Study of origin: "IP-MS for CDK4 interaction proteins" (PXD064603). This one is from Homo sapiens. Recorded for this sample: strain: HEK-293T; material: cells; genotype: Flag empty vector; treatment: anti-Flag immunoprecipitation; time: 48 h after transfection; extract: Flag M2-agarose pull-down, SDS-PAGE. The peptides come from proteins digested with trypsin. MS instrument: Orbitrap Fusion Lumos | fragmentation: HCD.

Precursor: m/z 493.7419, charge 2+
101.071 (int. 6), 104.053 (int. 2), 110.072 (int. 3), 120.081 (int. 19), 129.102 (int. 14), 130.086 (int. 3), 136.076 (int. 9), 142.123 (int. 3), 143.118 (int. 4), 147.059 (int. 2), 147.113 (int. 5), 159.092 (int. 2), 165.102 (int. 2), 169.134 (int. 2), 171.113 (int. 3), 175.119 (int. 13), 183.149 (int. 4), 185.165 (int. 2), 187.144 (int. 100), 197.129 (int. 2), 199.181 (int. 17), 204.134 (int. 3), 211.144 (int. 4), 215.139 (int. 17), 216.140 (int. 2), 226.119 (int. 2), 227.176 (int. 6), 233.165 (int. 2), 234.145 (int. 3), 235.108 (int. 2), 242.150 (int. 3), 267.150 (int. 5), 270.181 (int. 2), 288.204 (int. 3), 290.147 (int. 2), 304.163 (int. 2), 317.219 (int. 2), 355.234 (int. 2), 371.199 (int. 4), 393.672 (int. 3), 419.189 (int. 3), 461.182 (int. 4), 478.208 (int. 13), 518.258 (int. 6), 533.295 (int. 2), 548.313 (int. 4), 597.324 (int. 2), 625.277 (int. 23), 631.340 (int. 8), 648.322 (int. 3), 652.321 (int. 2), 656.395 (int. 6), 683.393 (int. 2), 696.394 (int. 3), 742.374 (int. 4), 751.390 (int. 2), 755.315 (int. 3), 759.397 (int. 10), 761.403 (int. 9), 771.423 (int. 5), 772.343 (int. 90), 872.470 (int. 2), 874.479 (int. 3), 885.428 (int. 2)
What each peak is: 175.119 = y1 +R; 304.163 = y2 +E; 478.208 = y3 +C[Propionamide]; 625.277 = y4 +F; 772.343 = y5 +F; 885.428 = y6 +I; 215.139 = b2 +TI; 461.182 = y3-NH3; 755.315 = y5-NH3; 197.129 = b2-H2O; 187.144 = a2; 120.081 = imm F
Possible sequences:
1) TIFFC[Propionamide]ER (highly likely, 90%)
Modifications: propionamide on C5
Explained intensity: 58%
Backbone bonds with an ion: 6 of 6
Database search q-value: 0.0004
From protein: Cadherin-1 (CDH1, P12830)
Position in protein: 599-605
Residues the ladder does not order: none